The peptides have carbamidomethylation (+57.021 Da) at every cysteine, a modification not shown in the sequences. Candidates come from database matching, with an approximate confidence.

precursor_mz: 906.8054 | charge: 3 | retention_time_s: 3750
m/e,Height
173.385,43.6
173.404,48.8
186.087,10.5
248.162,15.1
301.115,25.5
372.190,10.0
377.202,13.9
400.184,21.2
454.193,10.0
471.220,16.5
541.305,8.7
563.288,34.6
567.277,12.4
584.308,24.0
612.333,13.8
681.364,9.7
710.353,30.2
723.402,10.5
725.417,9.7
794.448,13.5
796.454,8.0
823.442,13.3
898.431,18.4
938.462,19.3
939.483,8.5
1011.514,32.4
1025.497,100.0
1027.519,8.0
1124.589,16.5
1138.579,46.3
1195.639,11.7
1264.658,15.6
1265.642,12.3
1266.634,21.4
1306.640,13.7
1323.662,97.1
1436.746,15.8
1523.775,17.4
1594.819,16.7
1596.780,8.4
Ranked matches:
  ANDVAIADQLLASIGQISDIFWETK	confident, 99%
Monoisotopic mass: 2717.3912 Da
Mass error: +1.2 ppm
Explained intensity: 78%
Cleavages seen: 20 of 24
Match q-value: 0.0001
Precursor neutral mass: 2717.394 Da
Order taken from the database: A1-N2, A7-Q9, T24-K25
Peak annotations: 186.087 b2, 248.162 y2, 301.115 b3, 372.190 a4, 377.202 y3, 400.184 b4, 454.193 b5-NH3, 471.220 b5, 563.288 y4, 567.277 b6-NH3, 584.308 b6, 710.353 y5, 823.442 y6, 898.431 b9, 938.462 y7, 1011.514 b10, 1025.497 y8, 1124.589 b11, 1138.579 y9, 1195.639 b12, 1264.658 b13-H2O, 1265.642 b13-NH3, 1266.634 y10, 1306.640 y11-NH3, 1323.662 y11, 1436.746 y12, 1523.775 y13, 1594.819 y14

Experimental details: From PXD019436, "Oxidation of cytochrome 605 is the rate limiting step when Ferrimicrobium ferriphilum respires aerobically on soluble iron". Species sampled: Ferrimicrobium acidiphilum DSM 19497. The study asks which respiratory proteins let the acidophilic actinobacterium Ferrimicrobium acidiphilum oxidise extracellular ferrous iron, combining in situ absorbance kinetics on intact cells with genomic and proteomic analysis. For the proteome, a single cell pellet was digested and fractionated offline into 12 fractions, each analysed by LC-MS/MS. Sample details: run type: fraction series; strain: DSM 19497; material: cells; fraction: basic reverse phase fraction 06. Digestion was done with trypsin. Instrument: Orbitrap Fusion; fragmentation: HCD.